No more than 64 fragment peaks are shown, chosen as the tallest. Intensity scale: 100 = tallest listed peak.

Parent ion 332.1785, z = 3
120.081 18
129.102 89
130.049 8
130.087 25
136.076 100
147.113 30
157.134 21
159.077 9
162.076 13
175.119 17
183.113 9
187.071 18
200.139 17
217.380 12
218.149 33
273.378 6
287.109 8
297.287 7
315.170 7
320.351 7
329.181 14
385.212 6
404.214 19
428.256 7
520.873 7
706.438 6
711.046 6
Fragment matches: 147.113 (y(1) +K) | 218.149 (y(2) +A) | 404.214 (y(4) +GE) | 200.139 (b(2) +AK) | 329.181 (b(3) +E) | 129.102 (y(1)-H2O) | 130.087 (y(1)-NH3) | 183.113 (b(2)-NH3) | 159.077 (internal-GE-CO) | 187.071 (internal-GE) | 136.076 (imm Y)
Possible sequences:
1. AKEVYGEAK: 99%
Elemental formula: C44H71N11O15
Theoretical neutral mass: 993.5131 Da
Intensity explained: 70%
Bonds covered: 5 of 8
Order taken from the database: A1-K2, V4-Y5, G6-E7

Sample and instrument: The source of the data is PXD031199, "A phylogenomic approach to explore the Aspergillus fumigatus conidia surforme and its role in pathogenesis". The sample: material: conidial surface peptides (trypsin shaving); medium: potato dextrose agar. Digestion enzyme: trypsin. Spectra were acquired on Q Exactive HF.